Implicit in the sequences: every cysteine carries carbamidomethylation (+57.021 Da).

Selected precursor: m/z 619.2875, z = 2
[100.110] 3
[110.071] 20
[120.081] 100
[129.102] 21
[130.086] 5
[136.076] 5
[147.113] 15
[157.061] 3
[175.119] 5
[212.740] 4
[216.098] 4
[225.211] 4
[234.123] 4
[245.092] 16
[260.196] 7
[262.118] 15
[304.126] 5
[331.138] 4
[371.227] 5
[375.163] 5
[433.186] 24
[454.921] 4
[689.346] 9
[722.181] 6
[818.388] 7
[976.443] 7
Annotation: 120.081 -> immonium F | 129.102 -> y1-H2O | 130.086 -> y1-NH3 | 147.113 -> y1 | 234.123 -> a2 | 245.092 -> b2-NH3 | 260.196 -> y2 | 262.118 -> b2 | 331.138 -> b3-H2O | 371.227 -> y3-H2O | 689.346 -> y6 | 818.388 -> y7
Peptide: FNSAEGNEELK
Probability: 99%
Other possibilities: none found
Calculated mass: 1236.5622 Da; Matched intensity: 68%; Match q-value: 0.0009; Neutral mass: 1236.560 Da; Order not fixed by the main ion series: F1-N2, S3-A4, G6-E9

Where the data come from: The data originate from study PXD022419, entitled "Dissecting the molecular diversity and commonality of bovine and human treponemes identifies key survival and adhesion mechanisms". Sample conditions: material: cell pellet. enzyme=trypsin. Spectrometer: Q Exactive.